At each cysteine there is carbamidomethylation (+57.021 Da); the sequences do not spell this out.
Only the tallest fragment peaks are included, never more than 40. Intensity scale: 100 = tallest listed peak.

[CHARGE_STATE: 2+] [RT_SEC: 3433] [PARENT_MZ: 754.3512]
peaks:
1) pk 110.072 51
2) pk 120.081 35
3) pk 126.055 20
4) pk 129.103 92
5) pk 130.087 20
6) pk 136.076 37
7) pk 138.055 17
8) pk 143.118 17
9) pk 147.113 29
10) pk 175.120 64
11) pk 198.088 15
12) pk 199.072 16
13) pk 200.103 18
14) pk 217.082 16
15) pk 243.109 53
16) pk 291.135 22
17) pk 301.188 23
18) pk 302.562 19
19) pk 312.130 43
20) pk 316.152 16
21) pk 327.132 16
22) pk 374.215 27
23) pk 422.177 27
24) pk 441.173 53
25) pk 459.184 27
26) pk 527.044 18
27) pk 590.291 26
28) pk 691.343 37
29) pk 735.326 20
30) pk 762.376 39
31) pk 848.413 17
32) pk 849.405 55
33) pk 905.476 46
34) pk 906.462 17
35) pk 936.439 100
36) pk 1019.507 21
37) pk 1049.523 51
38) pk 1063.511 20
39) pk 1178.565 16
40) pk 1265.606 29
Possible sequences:
* [Carbamyl]-AQSELSSATTDQAR 0.90
Theoretical neutral mass: 1506.6910 Da
Precursor mass error: -2.1 ppm
Bonds covered: 10 of 13
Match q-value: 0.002
Species: Tenebrio molitor
Neutral mass: 1506.688 Da
Residues whose order the peaks leave open: A1-Q2, T10-D11, Q12-A13
Fragment ions: 175.120: y1 | 374.215: y3 | 590.291: y5 | 691.343: y6 | 762.376: y7 | 849.405: y8 | 936.439: y9 | 1049.523: y10 | 1178.565: y11 | 1265.606: y12 | 243.109: b2 | 459.184: b4 | 312.130: b3-H2O | 441.173: b4-H2O | 199.072: int. SE-H2O | 200.103: int. QA | 217.082: int. SE

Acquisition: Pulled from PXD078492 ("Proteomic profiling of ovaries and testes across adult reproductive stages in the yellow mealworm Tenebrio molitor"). The analysed material came from Tenebrio molitor. The study profiles the proteomes of adult yellow mealworm gonads to follow reproductive ageing. Ovaries and testes were taken from one eclosion cohort at 1, 20 and 50 days after eclosion: newly emerged adults, peak oviposition and post-peak. Sample conditions: material: ovary; time: 1 days post-eclosion. For digestion, trypsin was used. The fragmentation method was HCD, and the measurements were made on Q Exactive HF.